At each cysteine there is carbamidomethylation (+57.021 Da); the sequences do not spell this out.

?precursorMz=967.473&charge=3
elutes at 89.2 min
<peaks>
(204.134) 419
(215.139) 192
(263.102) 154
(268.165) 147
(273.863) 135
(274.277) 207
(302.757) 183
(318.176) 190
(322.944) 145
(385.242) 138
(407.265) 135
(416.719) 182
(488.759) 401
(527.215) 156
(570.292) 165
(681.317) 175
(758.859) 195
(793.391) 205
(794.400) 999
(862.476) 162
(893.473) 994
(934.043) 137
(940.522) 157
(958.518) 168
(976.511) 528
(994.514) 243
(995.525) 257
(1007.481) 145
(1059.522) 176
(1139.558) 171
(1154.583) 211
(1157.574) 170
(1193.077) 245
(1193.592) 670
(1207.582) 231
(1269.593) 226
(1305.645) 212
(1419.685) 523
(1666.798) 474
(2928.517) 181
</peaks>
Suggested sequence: HVEVSELVTYFDLVDFDVTNM(ox)LNGK, 90%
Calculated monoisotopic mass: 2899.3950 Da
Share of listed intensity explained: 57%
Cleavages seen: 11 of 24
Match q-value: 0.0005
Protein: Larval serum protein 1 alpha chain (Lsp1alpha, P11995)
Residues: 547-571
Protein's organism: Drosophila melanogaster
Measured neutral mass: 2899.397 Da
Residues the ladder does not order: H1-E6, F11-D12, L13-V14, D15-F16, D17-V18, T19-L22, G24-K25
Peak assignments: 204.13 (y2), 318.18 (y3), 793.39 (y7), 1007.48 (y9), 1269.59 (y11), 681.32 (b6), 794.40 (b7), 893.47 (b8), 994.51 (b9), 1157.57 (b10), 1419.69 (b12), 976.51 (b9-H2O), 488.76 (b9-H2O++), 1139.56 (b10-H2O), 570.29 (b10-H2O++), 263.10 (internal FD), 527.22 (internal TYFD), 995.53 (b9 isotope)

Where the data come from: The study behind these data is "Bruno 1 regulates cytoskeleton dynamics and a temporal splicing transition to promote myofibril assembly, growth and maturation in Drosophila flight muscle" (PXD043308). This one is from Drosophila melanogaster. Experimental condition: material: flight muscle. Protease: trypsin. Spectra from Q Exactive HF, fragmentation method HCD.